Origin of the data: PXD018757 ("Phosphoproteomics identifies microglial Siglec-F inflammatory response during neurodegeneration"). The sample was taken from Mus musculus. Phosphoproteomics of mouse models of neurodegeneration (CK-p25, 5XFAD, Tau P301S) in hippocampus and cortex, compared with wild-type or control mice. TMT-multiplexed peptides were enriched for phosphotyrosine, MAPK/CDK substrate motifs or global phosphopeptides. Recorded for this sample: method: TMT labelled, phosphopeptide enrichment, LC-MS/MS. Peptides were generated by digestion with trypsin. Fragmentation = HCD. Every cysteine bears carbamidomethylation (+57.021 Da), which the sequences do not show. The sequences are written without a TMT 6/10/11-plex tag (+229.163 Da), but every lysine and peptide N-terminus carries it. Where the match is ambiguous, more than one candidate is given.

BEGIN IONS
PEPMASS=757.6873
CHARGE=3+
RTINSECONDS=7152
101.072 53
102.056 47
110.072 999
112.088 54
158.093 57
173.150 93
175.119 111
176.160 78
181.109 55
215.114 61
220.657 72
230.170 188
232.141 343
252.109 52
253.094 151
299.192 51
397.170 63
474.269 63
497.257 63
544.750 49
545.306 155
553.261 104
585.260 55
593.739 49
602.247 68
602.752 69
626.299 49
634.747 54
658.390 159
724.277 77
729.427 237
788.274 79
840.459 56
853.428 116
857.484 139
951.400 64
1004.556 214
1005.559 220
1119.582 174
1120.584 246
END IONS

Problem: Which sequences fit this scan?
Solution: S(+79.97)M(+15.99)DELNHDFQALALEGR
Confidence: 99%

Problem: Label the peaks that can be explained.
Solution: {"110.072": "H immonium", "232.141": "y2", "729.427": "y7", "1005.559": "y9 iso1", "1004.556": "y9", "230.170": "intact tag", "1119.582": "y10", "658.390": "y6", "545.306": "y5", "253.094": "int. HD", "857.484": "y8", "175.119": "y1", "788.274": "b4", "724.277": "b4-CH4SO", "951.400": "b6-CH4SO", "474.269": "y4", "397.170": "b1", "215.114": "y2-NH3", "158.093": "y1-NH3", "840.459": "y8-NH3", "585.260": "b8-H3PO4^2", "112.088": "R-NH3 immonium", "101.072": "Q immonium", "252.109": "int. NH", "102.056": "E immonium"}

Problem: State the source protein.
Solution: Pumilio homolog 1 (Pum1, Q80U78), residues 124 to 140.

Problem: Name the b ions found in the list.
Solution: b1 and b4.

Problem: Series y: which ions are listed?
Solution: y1, y2, y4, y5, y6, y7, y8, y9 and y10.

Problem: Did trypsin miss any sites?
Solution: None.